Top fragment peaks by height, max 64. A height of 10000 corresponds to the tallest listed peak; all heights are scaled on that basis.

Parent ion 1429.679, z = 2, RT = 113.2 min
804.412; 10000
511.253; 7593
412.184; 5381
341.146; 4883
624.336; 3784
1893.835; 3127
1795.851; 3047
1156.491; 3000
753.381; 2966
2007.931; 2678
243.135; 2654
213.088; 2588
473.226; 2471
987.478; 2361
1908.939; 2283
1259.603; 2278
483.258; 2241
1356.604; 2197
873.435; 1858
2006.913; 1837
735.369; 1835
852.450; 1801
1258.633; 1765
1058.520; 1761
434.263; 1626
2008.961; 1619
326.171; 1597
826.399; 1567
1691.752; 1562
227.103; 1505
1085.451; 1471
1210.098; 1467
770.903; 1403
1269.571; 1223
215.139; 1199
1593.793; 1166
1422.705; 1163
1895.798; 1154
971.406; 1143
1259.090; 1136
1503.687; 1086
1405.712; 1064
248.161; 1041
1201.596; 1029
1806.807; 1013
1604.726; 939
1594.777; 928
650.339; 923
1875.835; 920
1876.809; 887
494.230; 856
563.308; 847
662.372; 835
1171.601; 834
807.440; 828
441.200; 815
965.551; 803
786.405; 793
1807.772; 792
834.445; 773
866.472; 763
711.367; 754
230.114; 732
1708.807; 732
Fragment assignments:
int. PD 213.088
a2 215.139
b2 243.135
y2 248.161
int. PDQ 341.146
int. PDQA 412.184
y4 434.263
int. PDQAV 511.253
y5 563.308
int. PDQAVI 624.336
y6 650.339
b7-H2O 735.369
b7 753.381
y8-H2O 786.405
y8 804.412
b8-H2O 834.445
b8 852.450
y9-H3PO4 873.435
y9 971.406
y10-H3PO4 987.478
y11-H3PO4 1058.520
y10 1085.451
y11 1156.491
y12-H3PO4 1171.601
y24-H3PO4++ 1210.098
y13-H3PO4 1258.633
y24++ 1259.090
y25-H3PO4++ 1259.603
y12 1269.571
y13 1356.604
y14-H3PO4 1405.712
y14 1503.687
y16-H3PO4 1593.793
y15 1604.726
y16 1691.752
y17-H3PO4 1708.807
y18-H3PO4 1795.851
y17 1806.807
y18-H2O 1875.835
y18-NH3 1876.809
y18 1893.835
y19-H3PO4 1908.939
y19 2006.913
y19 isotope 2007.931
Ranking:
* ELVPDQAVISDSTFSLANS(+79.97)PGSESVTK (confidence 0.99)
PTMs: phosphorylation on S19
Chemical formula: C119H193N30O49P
Theoretical neutral mass: 2857.3270 Da
Share of listed intensity explained: 80%
Bond coverage: 19 of 26
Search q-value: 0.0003
Source protein: A-kinase anchor protein 13 (AKAP13, Q12802)
Organism: Homo sapiens
Neutral mass: 2857.343 Da

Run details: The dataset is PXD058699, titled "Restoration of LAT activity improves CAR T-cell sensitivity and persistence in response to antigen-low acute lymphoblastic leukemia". The sample analysed here came from Homo sapiens. Experimental condition: strain: Jurkat (CD22BBz CAR clone) co-incubated with NALM6; material: cells; time: 15 min co-incubation; extract: phosphopeptides (TiO2 and Fe-NTA enrichment); fraction: high pH fraction 11. Digestion of the proteins employed trypsin. MS/MS on Q Exactive HF-X, fragmentation by HCD.